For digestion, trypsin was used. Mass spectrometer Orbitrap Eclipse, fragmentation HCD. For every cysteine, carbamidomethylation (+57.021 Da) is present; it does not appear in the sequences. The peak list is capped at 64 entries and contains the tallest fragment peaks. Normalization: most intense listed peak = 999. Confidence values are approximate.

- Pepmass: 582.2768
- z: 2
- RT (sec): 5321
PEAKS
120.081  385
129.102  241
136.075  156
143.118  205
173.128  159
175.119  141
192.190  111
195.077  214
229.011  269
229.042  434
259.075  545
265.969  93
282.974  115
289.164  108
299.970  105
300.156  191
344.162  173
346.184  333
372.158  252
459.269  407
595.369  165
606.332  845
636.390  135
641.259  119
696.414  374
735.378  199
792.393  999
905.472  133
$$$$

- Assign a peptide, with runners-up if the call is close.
  #1 (pyro)-QM(ox)IGEFLGNR (secure, 99%)

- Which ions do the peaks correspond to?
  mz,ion
120.081,F immonium
175.119,y1
195.077,b2-64
259.075,b2
289.164,y2
300.156,IGE internal
344.162,a3
346.184,y3
372.158,b3
459.269,y4
606.332,y5
735.378,y6
792.393,y7
905.472,y8

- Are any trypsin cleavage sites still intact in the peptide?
  The peptide contains none.

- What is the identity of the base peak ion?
  Ion: y7. m/z: 792.393. Corresponds to the last 7 residues (GEFLGNR), charge 1+.